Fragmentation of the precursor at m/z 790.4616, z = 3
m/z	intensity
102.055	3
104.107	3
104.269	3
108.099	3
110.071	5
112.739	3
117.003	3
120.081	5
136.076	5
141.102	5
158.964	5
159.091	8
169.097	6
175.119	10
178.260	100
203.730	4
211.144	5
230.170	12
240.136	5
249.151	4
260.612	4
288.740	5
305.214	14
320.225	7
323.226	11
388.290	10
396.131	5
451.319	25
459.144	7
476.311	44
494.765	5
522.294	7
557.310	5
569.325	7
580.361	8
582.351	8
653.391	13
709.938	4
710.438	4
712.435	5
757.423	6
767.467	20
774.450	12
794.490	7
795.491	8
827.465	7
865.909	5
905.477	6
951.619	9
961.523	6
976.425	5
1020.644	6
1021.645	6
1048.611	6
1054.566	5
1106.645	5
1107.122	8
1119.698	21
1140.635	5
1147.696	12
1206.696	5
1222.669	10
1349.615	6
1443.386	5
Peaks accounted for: 451.319 = y1 +K(tmtpro) | 580.361 = y2 +E | 1206.696 = y8 | 951.619 = b3 +(tmtpro)-K(tmtpro)VD | 476.311 = b3++ | 582.351 = b5++ +PD | 653.391 = b7++ +AA | 709.938 = b8++ +L | 774.450 = b9++ +E | 102.055 = immonium E | 305.214 = intact tag | 710.438 = b8++ M+1
Sequence: (tmtpro)-K(tmtpro)VDPDAALEELEK(tmtpro) (prob. 98%)
Chemical formula: C87[13C]21H180N18[15N]6O33 | Theoretical neutral mass: 2368.3671 Da | Mass error: -1.8 ppm | Share of listed intensity explained: 26% | Species: Mus musculus | Measured neutral mass: 2368.363 Da | Order taken from the database: K1-D3, P4-D5, E10-L11

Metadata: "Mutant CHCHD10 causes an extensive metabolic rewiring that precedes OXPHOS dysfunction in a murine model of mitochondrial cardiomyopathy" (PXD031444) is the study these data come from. The specimen is from Mus musculus. Sample conditions: material: heart. The protease here was trypsin. Fragmentation was carried out by HCD, with Orbitrap Fusion Lumos as the instrument.